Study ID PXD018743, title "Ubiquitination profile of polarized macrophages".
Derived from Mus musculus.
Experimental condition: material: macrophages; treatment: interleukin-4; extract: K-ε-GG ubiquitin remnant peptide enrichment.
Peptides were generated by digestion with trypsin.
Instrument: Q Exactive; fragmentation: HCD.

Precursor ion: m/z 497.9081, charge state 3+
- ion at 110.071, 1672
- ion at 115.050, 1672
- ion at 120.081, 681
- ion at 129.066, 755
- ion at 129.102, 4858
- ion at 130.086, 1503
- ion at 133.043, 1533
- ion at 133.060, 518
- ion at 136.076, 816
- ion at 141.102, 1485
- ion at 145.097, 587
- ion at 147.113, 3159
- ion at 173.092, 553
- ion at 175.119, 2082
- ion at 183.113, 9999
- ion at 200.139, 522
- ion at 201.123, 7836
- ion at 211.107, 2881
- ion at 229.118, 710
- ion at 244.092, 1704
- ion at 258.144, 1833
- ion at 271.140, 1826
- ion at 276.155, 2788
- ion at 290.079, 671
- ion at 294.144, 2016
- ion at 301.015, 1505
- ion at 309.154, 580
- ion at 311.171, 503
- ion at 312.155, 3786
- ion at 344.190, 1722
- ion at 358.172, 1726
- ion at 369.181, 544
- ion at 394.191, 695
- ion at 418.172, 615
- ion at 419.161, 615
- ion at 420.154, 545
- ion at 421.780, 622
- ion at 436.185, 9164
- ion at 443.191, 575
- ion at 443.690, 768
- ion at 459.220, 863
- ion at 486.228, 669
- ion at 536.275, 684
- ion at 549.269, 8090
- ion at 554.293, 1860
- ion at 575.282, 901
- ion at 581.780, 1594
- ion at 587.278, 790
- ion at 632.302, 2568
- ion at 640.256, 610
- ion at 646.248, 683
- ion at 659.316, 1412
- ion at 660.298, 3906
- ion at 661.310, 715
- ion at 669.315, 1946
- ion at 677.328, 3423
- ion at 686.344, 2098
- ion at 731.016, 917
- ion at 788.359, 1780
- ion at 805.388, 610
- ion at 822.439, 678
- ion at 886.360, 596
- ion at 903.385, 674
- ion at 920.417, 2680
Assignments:
- y(1) +K, 147.113
- y(2) +E, 276.155
- y(3) +C(+57.02), 436.185
- y(4) +L, 549.269
- y(5) +Q, 677.328
- y(6) +Q, 805.388
- y(7) +D, 920.417
- y(8)++ +K(+114.04), 581.780
- y(9)++ +T, 632.302
- b(2) +EV, 229.118
- y(1)-H2O, 129.102
- y(1)-NH3, 130.086
- y(2)-H2O, 258.144
- y(3)-H2O, 418.172
- y(3)-NH3, 419.161
- y(5)-H2O, 659.316
- y(5)-NH3, 660.298
- y(6)-NH3, 788.359
- y(6)-H2O++, 394.191
- y(7)-NH3, 903.385
- b(2)-H2O, 211.107
- b(3)-H2O, 312.155
- b(4)-H2O, 554.293
- b(5)-H2O, 669.315
- a(2), 201.123
- internal-DQ, 244.092
- internal-C(+57.02)E, 290.079
- internal-TK(+114.04), 344.190
- internal-K(+114.04)D, 358.172
- internal-TK(+114.04)D, 459.220
- internal-K(+114.04)DQ, 486.228
- internal-TK(+114.04)DQ, 587.278
- imm. C(cam), 133.043
Best match: EVTK(+114.04)DQQLC(+57.02)EK
Probability correct: 99%
Mods: a diglycine remnant of ubiquitin on K4 and carbamidomethylation on C9 | Theoretical neutral mass: 1490.7035 Da | Explained intensity: 68% | Cleavages seen: 9 of 10 | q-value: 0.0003 | From protein: Ankyrin repeat and SOCS box protein 8 (Asb8, Q91ZT9) | Species: Mus musculus | Residues the ladder does not order: E1-V2